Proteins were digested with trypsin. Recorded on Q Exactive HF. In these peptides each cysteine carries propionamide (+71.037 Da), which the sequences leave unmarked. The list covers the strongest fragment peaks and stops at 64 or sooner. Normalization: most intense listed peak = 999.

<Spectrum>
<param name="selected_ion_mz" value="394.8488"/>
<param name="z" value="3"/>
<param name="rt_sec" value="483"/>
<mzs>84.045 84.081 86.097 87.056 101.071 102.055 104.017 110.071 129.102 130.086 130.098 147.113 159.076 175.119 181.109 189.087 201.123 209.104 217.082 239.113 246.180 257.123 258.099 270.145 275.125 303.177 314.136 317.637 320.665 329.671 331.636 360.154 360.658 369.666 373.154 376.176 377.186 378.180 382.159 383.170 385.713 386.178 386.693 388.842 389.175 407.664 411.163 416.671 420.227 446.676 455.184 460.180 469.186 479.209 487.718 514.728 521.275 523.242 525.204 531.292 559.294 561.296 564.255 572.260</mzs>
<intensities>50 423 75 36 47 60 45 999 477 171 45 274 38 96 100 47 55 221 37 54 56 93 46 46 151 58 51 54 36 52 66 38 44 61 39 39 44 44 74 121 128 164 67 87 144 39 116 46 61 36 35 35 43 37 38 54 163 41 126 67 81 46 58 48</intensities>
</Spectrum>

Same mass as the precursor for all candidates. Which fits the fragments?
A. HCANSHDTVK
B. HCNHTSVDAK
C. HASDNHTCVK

C, i.e. HASDNHTCVK. A count of matched b and y ions gives 4 for A, 2 for B and 14 for C.

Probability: 0.99
Assignments: K-NH3 immonium 84.081, N immonium 87.056, H immonium 110.071, y1-H2O 129.102, y1-NH3 130.086, y1 147.113, int AS 159.076, a2 181.109, b2 209.104, int HT 239.113, y2 246.180, y5-H2O²⁺ 320.665, y5²⁺ 329.671, b6²⁺ 331.636, b7-H2O²⁺ 373.154, y6-NH3²⁺ 378.180, b7²⁺ 382.159, a4 383.170, y6²⁺ 386.693, precursor-H2O³⁺ 388.842, precursor-NH3³⁺ 389.175, b4 411.163, y3 420.227, b8-H2O²⁺ 460.180, b8²⁺ 469.186, y8-NH3²⁺ 479.209, y8²⁺ 487.718, y9-NH3²⁺ 514.728, y4 521.275, y9²⁺ 523.242, b5 525.204